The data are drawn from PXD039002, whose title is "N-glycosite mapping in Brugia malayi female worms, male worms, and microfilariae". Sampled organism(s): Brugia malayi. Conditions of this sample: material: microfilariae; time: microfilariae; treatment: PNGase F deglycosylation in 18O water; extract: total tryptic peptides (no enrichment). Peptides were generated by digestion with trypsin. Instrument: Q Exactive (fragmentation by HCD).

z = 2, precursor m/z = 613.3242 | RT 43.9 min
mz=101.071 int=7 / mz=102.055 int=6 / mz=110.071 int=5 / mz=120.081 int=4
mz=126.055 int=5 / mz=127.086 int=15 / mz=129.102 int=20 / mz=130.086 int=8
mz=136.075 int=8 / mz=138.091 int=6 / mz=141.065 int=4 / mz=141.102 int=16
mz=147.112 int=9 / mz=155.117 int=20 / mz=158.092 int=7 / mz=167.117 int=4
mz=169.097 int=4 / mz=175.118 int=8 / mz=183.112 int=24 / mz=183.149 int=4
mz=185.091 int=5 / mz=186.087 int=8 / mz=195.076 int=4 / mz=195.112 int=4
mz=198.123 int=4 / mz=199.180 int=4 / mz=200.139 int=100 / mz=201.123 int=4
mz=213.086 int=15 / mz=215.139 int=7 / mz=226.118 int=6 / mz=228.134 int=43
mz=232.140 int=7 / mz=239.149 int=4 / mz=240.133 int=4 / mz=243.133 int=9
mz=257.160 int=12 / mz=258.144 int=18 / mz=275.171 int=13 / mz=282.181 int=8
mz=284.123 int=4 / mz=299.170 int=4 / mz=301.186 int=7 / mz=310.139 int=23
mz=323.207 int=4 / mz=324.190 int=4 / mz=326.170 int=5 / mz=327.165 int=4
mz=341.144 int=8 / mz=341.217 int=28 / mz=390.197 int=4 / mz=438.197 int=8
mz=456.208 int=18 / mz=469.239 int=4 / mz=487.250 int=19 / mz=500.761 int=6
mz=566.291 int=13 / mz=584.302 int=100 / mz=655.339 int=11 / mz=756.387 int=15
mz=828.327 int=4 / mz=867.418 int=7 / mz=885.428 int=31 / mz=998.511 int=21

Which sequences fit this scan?
NLIETAPPDQK
Match confidence: 0.99

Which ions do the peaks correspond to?
Imm-Q: 101.071
Imm-E: 102.055
y(1)-H2O: 129.102
y(1)-NH3: 130.086
internal AP-CO: 141.102
y(1): 147.112
internal PP-CO: 167.117
internal AP: 169.097
internal PD-CO: 185.091
internal PP: 195.112
a(2): 200.139
internal PD: 213.086
internal IE-CO: 215.139
b(2): 228.134
internal IE: 243.133
y(2)-H2O: 257.160
y(2)-NH3: 258.144
y(2): 275.171
internal PPD: 310.139
b(3)-H2O: 323.207
b(3)-NH3: 324.190
internal PDQ: 341.144
b(3): 341.217
y(3): 390.197
internal PPDQ: 438.197
y(4)-H2O: 469.239
y(4): 487.250
y(5)-H2O: 566.291
y(5): 584.302
y(6): 655.339
y(7): 756.387
y(8)-H2O: 867.418
y(8): 885.428
y(9): 998.511

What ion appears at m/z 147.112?
At m/z 147.112 the ion is y(1), which denotes the last residue (K), charge 1+.

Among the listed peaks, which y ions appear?
y1, y2, y3, y4, y5, y6, y7, y8 and y9.

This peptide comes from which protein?
UTP--glucose-1-phosphate uridylyltransferase (Bm13963, A0A1I9G4L1), residues 72 to 82.

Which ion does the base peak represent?
The ion observed at m/z 200.139 is a(2). It represents the first 2 residues (NL), charge 1+, minus CO.